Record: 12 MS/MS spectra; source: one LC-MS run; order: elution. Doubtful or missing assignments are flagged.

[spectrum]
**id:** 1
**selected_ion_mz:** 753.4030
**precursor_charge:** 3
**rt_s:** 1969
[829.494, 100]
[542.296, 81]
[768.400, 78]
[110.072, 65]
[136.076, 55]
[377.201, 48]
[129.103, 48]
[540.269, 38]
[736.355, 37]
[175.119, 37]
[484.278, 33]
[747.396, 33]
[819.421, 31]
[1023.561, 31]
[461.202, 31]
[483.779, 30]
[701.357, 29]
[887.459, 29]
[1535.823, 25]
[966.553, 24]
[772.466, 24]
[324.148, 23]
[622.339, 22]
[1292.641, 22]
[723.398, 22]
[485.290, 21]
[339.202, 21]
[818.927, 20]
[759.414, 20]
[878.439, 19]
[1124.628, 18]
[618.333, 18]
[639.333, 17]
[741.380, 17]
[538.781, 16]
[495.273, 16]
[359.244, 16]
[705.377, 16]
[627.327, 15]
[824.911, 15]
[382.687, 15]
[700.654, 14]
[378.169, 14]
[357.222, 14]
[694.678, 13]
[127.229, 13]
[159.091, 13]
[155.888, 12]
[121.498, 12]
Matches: {"KGLWHTPADQTGHGSLNVALR": "very high, 99%"}
Theoretical neutral mass: 2257.1716 Da
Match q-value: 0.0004
Taxon: Saccharomyces cerevisiae
Measured neutral mass: 2257.187 Da
Fragment matches: 175.119 = y1 +R, 359.244 = y3 +AL, 772.466 = y7, 829.494 = y8 +G, 966.553 = y9 +H, 483.779 = y9^2+, 1023.561 = y10 +G, 1124.628 = y11 +T, 1535.823 = y15, 768.400 = y15^2+, 818.927 = y16^2+ +T, 887.459 = y17^2+ +H, 485.290 = b4, 622.339 = b5 +H, 723.398 = b6 +T, 1292.641 = b12, 618.333 = y12-17^2+, 878.439 = y17-18^2+, 705.377 = b6-18, 747.396 = prec-18^3+, 324.148 = internal-WH, 110.072 = immonium H, 159.091 = immonium W, 484.278 = y9^2+ isotope, 819.421 = y16^2+ isotope

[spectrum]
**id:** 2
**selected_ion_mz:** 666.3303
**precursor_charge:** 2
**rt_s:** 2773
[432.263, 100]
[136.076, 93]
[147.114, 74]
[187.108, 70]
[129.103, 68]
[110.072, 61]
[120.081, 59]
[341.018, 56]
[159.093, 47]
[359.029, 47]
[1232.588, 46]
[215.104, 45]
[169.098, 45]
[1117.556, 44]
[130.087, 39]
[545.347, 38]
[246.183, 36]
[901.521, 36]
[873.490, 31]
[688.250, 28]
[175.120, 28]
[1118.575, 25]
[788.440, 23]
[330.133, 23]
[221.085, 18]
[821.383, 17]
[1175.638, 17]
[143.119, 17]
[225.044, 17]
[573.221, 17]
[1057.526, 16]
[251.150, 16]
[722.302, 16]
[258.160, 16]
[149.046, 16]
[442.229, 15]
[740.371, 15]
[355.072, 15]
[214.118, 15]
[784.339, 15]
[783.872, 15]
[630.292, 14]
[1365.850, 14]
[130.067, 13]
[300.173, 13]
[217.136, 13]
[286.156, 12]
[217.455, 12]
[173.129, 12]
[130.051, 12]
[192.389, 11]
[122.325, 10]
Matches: {"VDDENN[Deamidated]VIWVK": "moderate, 75%", "VDDEN[Deamidated]NVIWVK": "very low, 25%"}
Too few site-determining ions to place the modification firmly.
Taxon: Saccharomyces cerevisiae
Measured neutral mass: 1330.646 Da
Fragment matches (top candidate): 147.114 = y1 +K, 246.183 = y2 +V, 432.263 = y3 +W, 545.347 = y4 +I, 873.490 = y7 +NN[Deamidated]V, 1117.556 = y9 +DE, 1232.588 = y10 +D, 215.104 = b2 +VD, 330.133 = b3 +D, 573.221 = b5 +EN, 688.250 = b6 +N[Deamidated], 129.103 = y1-18, 130.087 = y1-17, 187.108 = a2, 258.160 = internal-WV-28, 286.156 = internal-WV, 300.173 = internal-IW, 159.093 = immonium W

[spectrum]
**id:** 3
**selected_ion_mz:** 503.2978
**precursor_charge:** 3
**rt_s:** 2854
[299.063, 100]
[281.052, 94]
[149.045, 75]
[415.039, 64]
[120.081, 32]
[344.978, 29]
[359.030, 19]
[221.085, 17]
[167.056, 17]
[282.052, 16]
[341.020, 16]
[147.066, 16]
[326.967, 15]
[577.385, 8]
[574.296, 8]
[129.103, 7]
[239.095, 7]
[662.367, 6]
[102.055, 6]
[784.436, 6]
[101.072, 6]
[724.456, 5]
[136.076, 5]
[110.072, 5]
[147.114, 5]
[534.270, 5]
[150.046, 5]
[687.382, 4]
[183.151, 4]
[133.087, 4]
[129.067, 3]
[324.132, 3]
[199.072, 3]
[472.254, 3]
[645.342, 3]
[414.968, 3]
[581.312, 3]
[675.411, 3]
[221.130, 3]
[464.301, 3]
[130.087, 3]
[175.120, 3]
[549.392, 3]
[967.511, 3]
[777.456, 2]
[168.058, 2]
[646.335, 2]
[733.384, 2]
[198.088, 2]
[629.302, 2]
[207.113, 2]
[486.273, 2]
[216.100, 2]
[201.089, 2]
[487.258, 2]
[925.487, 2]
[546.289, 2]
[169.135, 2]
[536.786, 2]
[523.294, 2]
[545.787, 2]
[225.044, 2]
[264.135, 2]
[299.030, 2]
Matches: {"PRPIIFPLSNPTR": "high, 90%"}
Theoretical neutral mass: 1506.8671 Da
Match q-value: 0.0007
Taxon: Saccharomyces cerevisiae
Measured neutral mass: 1506.872 Da
Fragment matches: 175.120 = y1 +R, 574.296 = y5, 687.382 = y6 +L, 784.436 = y7 +P, 464.301 = b4, 577.385 = b5 +I, 724.456 = b6 +F, 549.392 = a5, 120.081 = immonium F

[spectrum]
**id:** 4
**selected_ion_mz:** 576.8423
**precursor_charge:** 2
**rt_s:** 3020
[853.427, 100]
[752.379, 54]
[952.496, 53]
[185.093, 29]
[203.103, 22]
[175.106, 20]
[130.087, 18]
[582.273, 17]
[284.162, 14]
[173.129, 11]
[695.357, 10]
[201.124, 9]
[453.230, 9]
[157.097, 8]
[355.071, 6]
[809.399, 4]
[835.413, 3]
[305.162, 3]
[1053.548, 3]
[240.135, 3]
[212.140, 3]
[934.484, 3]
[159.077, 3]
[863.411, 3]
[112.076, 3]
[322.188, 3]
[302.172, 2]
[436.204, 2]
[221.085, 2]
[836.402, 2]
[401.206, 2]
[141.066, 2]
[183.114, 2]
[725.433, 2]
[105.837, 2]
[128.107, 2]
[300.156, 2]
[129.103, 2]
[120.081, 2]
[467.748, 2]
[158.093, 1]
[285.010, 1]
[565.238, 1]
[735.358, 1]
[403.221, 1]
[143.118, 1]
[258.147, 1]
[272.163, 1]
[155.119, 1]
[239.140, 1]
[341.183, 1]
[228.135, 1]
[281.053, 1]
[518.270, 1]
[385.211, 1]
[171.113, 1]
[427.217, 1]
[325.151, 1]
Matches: no peptide assigned
Measured neutral mass: 1151.670 Da

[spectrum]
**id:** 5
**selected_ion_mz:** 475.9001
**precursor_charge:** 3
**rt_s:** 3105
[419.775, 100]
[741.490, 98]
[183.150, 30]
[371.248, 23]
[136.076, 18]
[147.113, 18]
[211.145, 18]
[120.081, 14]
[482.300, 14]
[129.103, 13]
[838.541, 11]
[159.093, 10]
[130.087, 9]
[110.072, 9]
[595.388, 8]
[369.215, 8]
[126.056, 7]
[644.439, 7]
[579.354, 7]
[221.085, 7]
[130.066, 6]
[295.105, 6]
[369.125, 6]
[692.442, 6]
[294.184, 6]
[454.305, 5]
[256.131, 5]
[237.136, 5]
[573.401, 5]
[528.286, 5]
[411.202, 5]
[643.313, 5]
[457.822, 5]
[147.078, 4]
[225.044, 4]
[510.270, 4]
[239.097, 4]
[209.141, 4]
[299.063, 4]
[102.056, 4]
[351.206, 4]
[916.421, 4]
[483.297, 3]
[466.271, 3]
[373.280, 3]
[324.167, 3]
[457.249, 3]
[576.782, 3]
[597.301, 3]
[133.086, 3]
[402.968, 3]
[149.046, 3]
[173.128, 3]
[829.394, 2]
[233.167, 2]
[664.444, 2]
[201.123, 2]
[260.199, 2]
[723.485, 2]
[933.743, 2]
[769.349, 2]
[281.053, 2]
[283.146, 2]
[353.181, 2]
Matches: {"SSVHVSWDAYFK": "very high, 99%"}
Theoretical neutral mass: 1424.6725 Da
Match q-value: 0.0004
Taxon: Saccharomyces cerevisiae
Measured neutral mass: 1424.678 Da
Fragment matches: 147.113 = y1 +K, 294.184 = y2 +F, 457.249 = y3 +Y, 528.286 = y4 +A, 643.313 = y5 +D, 829.394 = y6 +W, 916.421 = y7 +S, 576.782 = y9^2+ +HV, 411.202 = b4, 510.270 = b5 +V, 597.301 = b6 +S, 129.103 = y1-18, 130.087 = y1-17, 256.131 = b3-18, 147.078 = a2, 324.167 = internal-SVH, 110.072 = immonium H, 120.081 = immonium F, 136.076 = immonium Y, 159.093 = immonium W

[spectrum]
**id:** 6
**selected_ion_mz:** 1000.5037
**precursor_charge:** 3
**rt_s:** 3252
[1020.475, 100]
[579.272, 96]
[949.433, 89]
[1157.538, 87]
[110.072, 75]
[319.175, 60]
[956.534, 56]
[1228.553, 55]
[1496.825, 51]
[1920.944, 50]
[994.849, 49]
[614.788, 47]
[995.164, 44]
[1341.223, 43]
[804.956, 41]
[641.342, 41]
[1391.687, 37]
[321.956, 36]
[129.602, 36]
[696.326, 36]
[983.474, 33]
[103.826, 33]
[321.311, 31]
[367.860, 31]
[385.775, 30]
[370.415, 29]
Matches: {"RLGVIAMNTPVEVDIYAHANSTNVN[Deamidated]GSR": "high, 85%"}
Theoretical neutral mass: 2998.4931 Da
Taxon: Saccharomyces cerevisiae
Measured neutral mass: 2998.489 Da
Fragment matches: 319.175 = y3 +GSR, 949.433 = y9, 1020.475 = y10 +A, 1157.538 = y11 +H, 579.272 = y11^2+, 1228.553 = y12 +A, 614.788 = y12^2+, 696.326 = y13^2+ +Y, 956.534 = b9, 641.342 = b12^2+ +PVE, 804.956 = b15^2+ +VDI, 994.849 = prec-17^3+, 110.072 = immonium H

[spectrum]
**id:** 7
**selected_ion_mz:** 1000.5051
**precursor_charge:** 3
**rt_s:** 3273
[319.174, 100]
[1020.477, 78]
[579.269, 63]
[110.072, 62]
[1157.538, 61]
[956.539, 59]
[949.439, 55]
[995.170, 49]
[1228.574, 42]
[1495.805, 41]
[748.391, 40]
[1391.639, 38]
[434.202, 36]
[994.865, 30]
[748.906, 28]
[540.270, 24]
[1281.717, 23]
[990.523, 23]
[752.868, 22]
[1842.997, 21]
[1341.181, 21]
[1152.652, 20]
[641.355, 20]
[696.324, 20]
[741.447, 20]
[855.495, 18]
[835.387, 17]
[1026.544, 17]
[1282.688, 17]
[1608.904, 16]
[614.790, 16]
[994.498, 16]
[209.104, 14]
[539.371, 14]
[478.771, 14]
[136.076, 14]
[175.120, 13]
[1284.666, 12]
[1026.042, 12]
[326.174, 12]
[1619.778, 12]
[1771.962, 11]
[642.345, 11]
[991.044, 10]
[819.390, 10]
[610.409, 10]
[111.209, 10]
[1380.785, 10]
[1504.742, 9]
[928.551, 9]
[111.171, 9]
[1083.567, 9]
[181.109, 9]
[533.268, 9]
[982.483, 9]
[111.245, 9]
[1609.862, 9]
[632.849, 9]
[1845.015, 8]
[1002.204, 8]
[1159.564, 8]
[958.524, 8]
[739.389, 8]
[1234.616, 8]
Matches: {"RLGVIAMNTPVEVDIYAHANSTNVN[Deamidated]GSR": "very high, 99%"}
Theoretical neutral mass: 2998.4931 Da
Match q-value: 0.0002
Taxon: Saccharomyces cerevisiae
Measured neutral mass: 2998.493 Da
Fragment matches: 175.120 = y1 +R, 319.174 = y3 +GS, 434.202 = y4 +N[Deamidated], 533.268 = y5 +V, 835.387 = y8 +STN, 949.439 = y9 +N, 1020.477 = y10 +A, 1157.538 = y11 +H, 579.269 = y11^2+, 1228.574 = y12 +A, 614.790 = y12^2+, 1391.639 = y13 +Y, 696.324 = y13^2+, 1504.742 = y14 +I, 752.868 = y14^2+, 1619.778 = y15 +D, 539.371 = b5, 610.409 = b6 +A, 741.447 = b7 +M, 855.495 = b8 +N, 956.539 = b9 +T, 478.771 = b9^2+, 1152.652 = b11 +PV, 1281.717 = b12 +E, 641.355 = b12^2+, 1380.785 = b13 +V, 1495.805 = b14 +D, 1608.904 = b15 +I, 1771.962 = b16 +Y, 1842.997 = b17 +A, 990.523 = b18^2+ +H, 1026.042 = b19^2+ +A, 1341.181 = b25^2+, 632.849 = b12-17^2+, 739.389 = b14-18^2+, 928.551 = a9, 994.498 = prec-18^3+, 181.109 = internal-AH-28, 209.104 = internal-AH, 326.174 = internal-PVE, 540.270 = internal-PVEVD, 110.072 = immonium H, 136.076 = immonium Y, 1026.544 = b19^2+ isotope

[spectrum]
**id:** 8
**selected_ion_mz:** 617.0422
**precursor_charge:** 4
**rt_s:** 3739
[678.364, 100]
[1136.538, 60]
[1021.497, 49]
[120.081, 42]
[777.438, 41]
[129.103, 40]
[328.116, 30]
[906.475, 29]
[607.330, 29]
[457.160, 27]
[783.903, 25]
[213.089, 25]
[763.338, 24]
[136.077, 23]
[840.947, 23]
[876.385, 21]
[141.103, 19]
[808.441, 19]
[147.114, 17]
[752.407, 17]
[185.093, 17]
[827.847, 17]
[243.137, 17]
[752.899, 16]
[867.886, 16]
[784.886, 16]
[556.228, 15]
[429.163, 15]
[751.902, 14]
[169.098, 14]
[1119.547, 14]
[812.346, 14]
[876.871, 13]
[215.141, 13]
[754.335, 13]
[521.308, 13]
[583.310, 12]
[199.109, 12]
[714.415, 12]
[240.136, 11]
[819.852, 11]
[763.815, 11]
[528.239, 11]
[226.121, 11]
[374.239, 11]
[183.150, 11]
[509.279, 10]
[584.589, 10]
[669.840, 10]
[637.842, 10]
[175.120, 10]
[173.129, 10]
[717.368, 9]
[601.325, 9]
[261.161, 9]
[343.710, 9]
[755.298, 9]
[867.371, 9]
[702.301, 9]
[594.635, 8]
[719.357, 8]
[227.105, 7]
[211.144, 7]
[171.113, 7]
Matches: {"IEKETLPESTSLDSFNDFLNK with a calcium ion in place of two protons (+37.947 Da) (unlocalised)": "low, 40%"}
Measured neutral mass: 2464.140 Da
Fragment matches: 147.114 = y1 +K, 261.161 = y2 +N, 374.239 = y3 +L, 521.308 = y4 +F, 763.338 = y13^2+, 827.847 = y14^2+ +E, 876.385 = y15^2+ +P, 243.137 = b2 +IE, 601.325 = b5 +KET, 714.415 = b6 +L, 129.103 = y1-18, 754.335 = y13-18^2+, 867.371 = y15-18^2+, 867.886 = y15-17^2+, 583.310 = b5-18, 215.141 = a2, 120.081 = immonium F

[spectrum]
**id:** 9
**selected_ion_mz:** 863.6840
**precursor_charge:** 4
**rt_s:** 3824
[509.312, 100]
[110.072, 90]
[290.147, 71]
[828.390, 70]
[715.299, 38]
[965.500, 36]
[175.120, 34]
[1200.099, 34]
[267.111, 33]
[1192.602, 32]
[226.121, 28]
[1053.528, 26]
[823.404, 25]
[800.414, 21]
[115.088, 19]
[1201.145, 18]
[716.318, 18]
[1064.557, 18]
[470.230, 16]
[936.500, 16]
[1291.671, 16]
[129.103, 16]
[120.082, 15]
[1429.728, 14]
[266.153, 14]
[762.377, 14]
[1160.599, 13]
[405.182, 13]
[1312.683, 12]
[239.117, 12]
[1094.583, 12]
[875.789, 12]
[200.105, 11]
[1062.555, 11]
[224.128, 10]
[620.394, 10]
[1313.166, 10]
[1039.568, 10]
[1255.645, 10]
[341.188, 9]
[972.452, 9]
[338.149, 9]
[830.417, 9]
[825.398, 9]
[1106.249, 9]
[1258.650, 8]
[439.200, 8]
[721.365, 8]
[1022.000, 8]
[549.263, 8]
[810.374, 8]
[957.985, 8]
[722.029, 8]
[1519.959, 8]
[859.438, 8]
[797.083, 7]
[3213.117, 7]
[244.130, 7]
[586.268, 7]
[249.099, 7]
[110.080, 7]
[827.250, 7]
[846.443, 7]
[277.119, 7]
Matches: {"HEATFELPQPDKEPGTVFHVQQLGFTLN[Deamidated]DR": "very high, 99%"}
Theoretical neutral mass: 3450.6844 Da
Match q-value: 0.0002
Taxon: Saccharomyces cerevisiae
Measured neutral mass: 3450.707 Da
Fragment matches: 175.120 = y1 +R, 290.147 = y2 +D, 405.182 = y3 +N[Deamidated], 823.404 = y7, 936.500 = y8 +L, 1064.557 = y9 +Q, 1192.602 = y10 +Q, 1291.671 = y11 +V, 965.500 = y17^2+, 1200.099 = y21^2+, 800.414 = y21^3+, 1312.683 = y23^2+ +PQ, 1062.555 = y28^3+, 267.111 = b2 +HE, 338.149 = b3 +A, 439.200 = b4 +T, 586.268 = b5 +F, 715.299 = b6 +E, 828.390 = b7 +L, 1053.528 = b9 +PQ, 810.374 = b14^2+, 1255.645 = y22-17^2+, 249.099 = b2-18, 239.117 = a2, 859.438 = prec-17^4+, 226.121 = internal-PQ, 244.130 = internal-DK, 277.119 = internal-FE, 470.230 = internal-PDKE, 110.072 = immonium H, 120.082 = immonium F

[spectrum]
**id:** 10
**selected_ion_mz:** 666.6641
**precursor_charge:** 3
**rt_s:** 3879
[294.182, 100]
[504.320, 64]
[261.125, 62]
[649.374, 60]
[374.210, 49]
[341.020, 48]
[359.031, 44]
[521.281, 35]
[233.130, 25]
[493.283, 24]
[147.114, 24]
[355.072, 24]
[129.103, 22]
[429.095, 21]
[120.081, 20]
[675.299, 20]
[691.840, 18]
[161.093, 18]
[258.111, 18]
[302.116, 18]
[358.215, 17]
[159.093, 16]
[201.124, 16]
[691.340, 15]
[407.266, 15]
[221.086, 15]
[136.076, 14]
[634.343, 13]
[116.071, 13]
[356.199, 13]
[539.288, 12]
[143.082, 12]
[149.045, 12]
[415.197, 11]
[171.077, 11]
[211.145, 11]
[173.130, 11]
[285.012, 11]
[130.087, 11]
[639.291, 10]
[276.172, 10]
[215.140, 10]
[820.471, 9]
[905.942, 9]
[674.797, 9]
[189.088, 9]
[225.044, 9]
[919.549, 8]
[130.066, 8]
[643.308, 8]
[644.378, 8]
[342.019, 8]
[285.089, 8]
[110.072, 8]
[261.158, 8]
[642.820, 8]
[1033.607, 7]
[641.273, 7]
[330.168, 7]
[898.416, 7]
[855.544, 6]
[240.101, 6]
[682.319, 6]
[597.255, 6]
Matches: {"STSIEVPPMAESLTEGSLK with a sodium ion in place of a proton (+21.982 Da); the site is not settled": "low, 40%"}
Measured neutral mass: 1996.970 Da
Fragment matches: 147.114 = y1 +K, 634.343 = y6, 642.820 = y12^2+, 691.340 = y13^2+ +P, 189.088 = b2 +ST, 129.103 = y1-18, 130.087 = y1-17, 171.077 = b2-18, 258.111 = b3-18, 161.093 = a2, 691.840 = y13^2+ isotope

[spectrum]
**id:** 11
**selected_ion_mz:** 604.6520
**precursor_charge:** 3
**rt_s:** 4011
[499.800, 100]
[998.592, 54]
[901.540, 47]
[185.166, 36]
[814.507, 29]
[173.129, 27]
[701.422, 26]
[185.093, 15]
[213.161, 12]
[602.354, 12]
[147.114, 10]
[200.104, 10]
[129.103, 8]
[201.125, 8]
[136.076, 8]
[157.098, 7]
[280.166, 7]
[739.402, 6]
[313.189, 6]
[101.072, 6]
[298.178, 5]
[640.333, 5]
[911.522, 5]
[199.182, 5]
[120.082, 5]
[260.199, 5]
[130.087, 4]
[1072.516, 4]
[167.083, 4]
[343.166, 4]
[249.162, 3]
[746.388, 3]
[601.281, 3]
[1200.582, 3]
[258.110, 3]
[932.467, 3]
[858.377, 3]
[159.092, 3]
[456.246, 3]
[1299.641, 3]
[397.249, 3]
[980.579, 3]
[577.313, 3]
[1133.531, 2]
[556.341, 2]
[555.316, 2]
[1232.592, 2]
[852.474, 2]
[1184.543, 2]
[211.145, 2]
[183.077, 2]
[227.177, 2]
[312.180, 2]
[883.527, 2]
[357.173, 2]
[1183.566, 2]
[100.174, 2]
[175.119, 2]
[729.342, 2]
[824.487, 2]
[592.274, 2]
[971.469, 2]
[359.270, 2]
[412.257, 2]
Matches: {"TVAQLVQTLEQHDAMK": "high, 90%"}
Theoretical neutral mass: 1810.9247 Da
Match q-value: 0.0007
Taxon: Saccharomyces cerevisiae
Measured neutral mass: 1810.934 Da
Fragment matches: 147.114 = y1 +K, 601.281 = y5, 729.342 = y6 +Q, 858.377 = y7 +E, 971.469 = y8 +L, 1072.516 = y9 +T, 1200.582 = y10 +Q, 1299.641 = y11 +V, 201.125 = b2 +TV, 129.103 = y1-18, 130.087 = y1-17, 1183.566 = y10-17, 592.274 = y10-17^2+, 173.129 = a2, 101.072 = immonium Q

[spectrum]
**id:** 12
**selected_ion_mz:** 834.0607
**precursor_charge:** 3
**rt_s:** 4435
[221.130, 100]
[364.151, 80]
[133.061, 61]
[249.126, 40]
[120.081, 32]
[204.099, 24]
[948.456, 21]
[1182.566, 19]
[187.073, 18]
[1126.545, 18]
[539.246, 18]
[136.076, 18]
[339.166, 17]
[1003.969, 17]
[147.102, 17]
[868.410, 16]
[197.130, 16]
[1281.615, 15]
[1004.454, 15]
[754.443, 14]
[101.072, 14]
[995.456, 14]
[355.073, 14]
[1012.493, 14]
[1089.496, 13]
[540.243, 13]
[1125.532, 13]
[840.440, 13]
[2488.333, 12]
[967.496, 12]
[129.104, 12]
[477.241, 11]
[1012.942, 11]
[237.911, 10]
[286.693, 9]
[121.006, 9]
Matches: {"TFDLQSDANNILAQGEKDAAATAN and a sodium ion in place of a proton (+21.982 Da), position not fixed by the fragments": "low, 40%"}
Measured neutral mass: 2499.160 Da
Fragment matches: 133.061 = y1 +N, 204.099 = y2 +A, 1281.615 = y13, 948.456 = y19^2+, 1012.493 = y20^2+ +Q, 1126.545 = y22^2+ +DL, 249.126 = b2 +TF, 364.151 = b3 +D, 477.241 = b4 +L, 187.073 = y2-17, 540.243 = y11-18^2+, 1003.969 = y20-17^2+, 1089.496 = b21-18^2+, 221.130 = a2, 101.072 = immonium Q, 120.081 = immonium F

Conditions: The sample was prepared from Saccharomyces cerevisiae. The study screens AMPylated (and phosphorylated) proteins in yeast mitochondria from wild-type cells and cells lacking the SelO-family AMPylase Fmp40. Percoll-purified mitochondria from both strains were analysed label-free, alongside Trx3-myc pull-downs from both backgrounds. A role for Atp16 serine 29 modification in ATP synthase coupling was then tested with point mutants. The sample: material: mitochondria; genotype: wild type; method: Orbitrap Exploris 480, DDA positive mode. Cleavage enzyme: trypsin. Ion dissociation was performed by HCD.